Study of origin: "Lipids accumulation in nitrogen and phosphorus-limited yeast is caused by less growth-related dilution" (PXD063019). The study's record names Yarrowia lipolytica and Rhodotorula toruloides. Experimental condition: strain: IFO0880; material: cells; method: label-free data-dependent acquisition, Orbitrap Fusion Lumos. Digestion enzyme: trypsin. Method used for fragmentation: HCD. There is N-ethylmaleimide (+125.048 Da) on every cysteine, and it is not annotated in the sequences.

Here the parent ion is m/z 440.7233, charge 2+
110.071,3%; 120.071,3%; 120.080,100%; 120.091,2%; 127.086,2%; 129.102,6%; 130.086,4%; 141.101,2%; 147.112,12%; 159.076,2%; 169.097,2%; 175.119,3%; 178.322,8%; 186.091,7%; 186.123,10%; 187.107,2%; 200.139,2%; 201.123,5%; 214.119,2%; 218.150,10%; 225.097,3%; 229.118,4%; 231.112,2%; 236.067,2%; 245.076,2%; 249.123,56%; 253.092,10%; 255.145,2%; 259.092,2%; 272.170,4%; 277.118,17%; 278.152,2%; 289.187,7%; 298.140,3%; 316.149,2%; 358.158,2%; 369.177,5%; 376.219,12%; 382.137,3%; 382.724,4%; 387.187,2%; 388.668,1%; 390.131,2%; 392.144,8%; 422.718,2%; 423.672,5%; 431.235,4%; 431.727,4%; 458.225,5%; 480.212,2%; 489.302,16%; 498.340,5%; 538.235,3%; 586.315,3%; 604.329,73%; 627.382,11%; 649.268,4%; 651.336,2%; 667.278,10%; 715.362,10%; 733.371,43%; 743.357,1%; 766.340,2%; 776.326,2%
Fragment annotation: y_1 +K at 147.112, y_2 +A at 218.150, y_3 +A at 289.187, y_4 +S at 376.219, y_5 +L at 489.302, y_6 +D at 604.329, y_7 +E at 733.371, b_2 +FE at 277.118, b_3 +D at 392.144, y_1-H2O at 129.102, y_1-NH3 at 130.086, y_2-H2O at 200.139, y_2-NH3 at 201.123, y_6-H2O at 586.315, y_7-H2O at 715.362, a_2 at 249.123, internal SA at 159.076, internal DL at 229.118, internal ED at 245.076, internal DLS-H2O at 298.140, internal DLS at 316.149, internal EDL at 358.158, internal DLSA at 387.187, imm. F at 120.080
Leading candidate: FEDLSAAK, 99%
Modifications: none; Calculated monoisotopic mass: 879.4338 Da; Explained intensity: 73%; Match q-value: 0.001; Precursor neutral mass: 879.432 Da; Order not fixed by the main ion series: none